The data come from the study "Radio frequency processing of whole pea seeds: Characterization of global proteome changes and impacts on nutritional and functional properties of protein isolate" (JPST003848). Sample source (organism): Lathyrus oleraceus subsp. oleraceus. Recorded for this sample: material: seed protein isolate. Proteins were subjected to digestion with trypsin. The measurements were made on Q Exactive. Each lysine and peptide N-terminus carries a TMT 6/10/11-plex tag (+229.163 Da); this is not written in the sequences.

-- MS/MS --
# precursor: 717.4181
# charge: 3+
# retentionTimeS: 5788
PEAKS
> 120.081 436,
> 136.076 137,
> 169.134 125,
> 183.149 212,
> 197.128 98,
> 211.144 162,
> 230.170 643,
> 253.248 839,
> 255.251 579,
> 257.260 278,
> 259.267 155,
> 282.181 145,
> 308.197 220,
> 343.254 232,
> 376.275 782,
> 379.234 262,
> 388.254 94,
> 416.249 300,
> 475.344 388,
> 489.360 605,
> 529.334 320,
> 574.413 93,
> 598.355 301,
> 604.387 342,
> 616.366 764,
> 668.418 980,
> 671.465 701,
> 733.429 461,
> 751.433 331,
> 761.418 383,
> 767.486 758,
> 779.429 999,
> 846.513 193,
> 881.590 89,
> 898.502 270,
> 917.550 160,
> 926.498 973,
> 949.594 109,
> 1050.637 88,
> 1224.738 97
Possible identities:
1. WLSYFPPLAIEDLK (confidence 99%)
PTMs: only the fixed ones
Elemental formula: C100[13C]8H162N18[15N]2O25
Theoretical neutral mass: 2149.2229 Da
Explained intensity: 64%
Cleavages seen: 11 of 13
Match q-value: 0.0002
Ion assignments: 779.429 -> b4 | 926.498 -> b5 | 376.275 -> y1 | 616.366 -> b3 | 230.170 -> tag ion | 489.360 -> y2 | 733.429 -> y4 | 120.081 -> immonium F | 761.418 -> b4-18 | 604.387 -> y3 | 751.433 -> a4 | 529.334 -> b2 | 598.355 -> b3-18 | 416.249 -> b1 | 898.502 -> a5 | 379.234 -> internal PPLA | 308.197 -> internal PPL | 183.149 -> internal PL-28 | 846.513 -> y5 | 211.144 -> internal PL | 917.550 -> y6 | 282.181 -> internal PLA | 136.076 -> immonium Y | 1224.738 -> y9 | 388.254 -> a1
Likely also present: LPLDVISTLSPLPVVK, 3+, precursor 717.13. Ions: 475.344 -> y2 | 574.413 -> y3 | 668.418 -> b4 | 671.465 -> y4 | 767.486 -> b5